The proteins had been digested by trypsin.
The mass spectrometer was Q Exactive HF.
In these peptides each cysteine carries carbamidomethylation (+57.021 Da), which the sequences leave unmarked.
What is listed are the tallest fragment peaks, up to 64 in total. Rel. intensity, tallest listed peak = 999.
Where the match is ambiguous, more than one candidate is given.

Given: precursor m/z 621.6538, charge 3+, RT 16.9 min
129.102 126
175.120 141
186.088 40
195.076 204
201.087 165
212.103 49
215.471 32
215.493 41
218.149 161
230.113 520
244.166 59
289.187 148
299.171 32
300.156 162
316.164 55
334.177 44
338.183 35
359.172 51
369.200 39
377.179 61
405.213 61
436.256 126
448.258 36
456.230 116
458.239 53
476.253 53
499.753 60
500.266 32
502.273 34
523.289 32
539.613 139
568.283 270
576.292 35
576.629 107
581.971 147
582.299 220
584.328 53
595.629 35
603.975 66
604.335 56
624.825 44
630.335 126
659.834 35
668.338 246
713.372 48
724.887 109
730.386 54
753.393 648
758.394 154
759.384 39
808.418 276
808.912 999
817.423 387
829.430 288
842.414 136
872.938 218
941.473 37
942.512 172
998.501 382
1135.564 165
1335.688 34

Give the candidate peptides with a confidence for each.
1. TQQGLSLHGVEEKSHGR (0.99)

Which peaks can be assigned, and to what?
{"808.912": "y15-NH3^2+", "753.393": "y14^2+", "230.113": "b2", "817.423": "y15^2+", "998.501": "y9", "808.418": "y15-H2O^2+", "568.283": "y10^2+", "668.338": "y12^2+", "872.938": "y16-NH3^2+", "1135.564": "y10", "175.120": "y1", "842.414": "y7", "456.230": "y4", "724.887": "y13^2+", "499.753": "y9^2+", "584.328": "y5", "212.103": "b2-H2O", "713.372": "y6", "624.825": "y11^2+", "186.088": "int QG", "369.200": "y3", "941.473": "y8", "338.183": "int SLH", "659.834": "y12-NH3^2+", "1335.688": "y12", "502.273": "b10-H2O^2+", "299.171": "int QGL"}

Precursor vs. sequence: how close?
Computed m/z 621.6538, giving +0.1 ppm error.

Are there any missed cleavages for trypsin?
Missed sites: 1, after K13.

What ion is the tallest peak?
That's y15-NH3^2+ at m/z 808.912, in other words the last 15 residues (QGLSLHGVEEKSHGR), charge 2+ after loss of ammonia.